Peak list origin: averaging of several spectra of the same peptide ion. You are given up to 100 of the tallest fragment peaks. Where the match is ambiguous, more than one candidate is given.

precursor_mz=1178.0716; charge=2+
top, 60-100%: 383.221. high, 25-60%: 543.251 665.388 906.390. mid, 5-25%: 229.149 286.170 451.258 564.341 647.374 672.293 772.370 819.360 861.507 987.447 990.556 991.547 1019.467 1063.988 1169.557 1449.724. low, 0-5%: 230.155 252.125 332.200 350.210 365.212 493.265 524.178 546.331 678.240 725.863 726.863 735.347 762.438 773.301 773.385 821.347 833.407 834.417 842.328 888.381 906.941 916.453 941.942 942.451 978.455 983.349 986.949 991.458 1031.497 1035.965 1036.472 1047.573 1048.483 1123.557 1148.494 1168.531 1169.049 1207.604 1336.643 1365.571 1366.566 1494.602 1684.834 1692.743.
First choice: HVITLTPVEGC(cam)EISFEC(cam)PGPL [almost certain, 99%]
Modifications: carbamidomethylation on C11 and carbamidomethylation on C17; Molecular formula: C104H163N25O33S2
Peaks accounted for: y4 (383.221), b6 (665.388), y5 (543.251), y8 (906.390), y6 (672.293), b5 (564.341), y7 (819.360), b6-H2O (647.374), b8 (861.507), b9 (990.556), b13 (1449.724), b9 isotope (991.547), y2 (229.149), b17 2+ isotope (987.447), b19 2+ (1063.988), y9 (1019.467), parent-NH3 2+ (1169.557), b4 (451.258), y3 (286.170), b3 (350.210), b17 2+ (986.949), b3-H2O (332.200), b16 2+ (906.941), y12 isotope (1366.566), b5-H2O (546.331), parent-H2O 2+ (1169.049), b12 (1336.643), b10 (1047.573), y12 (1365.571), y4-H2O (365.212), y2 isotope (230.155), y13 (1494.602), y8-H2O (888.381), y10 (1148.494), b11 (1207.604), b15-H2O 2+ (833.407), b7 (762.438), int(SFEC(cam)) (524.178)

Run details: Derived from Zea mays. Tandem mass spectra were obtained by CID.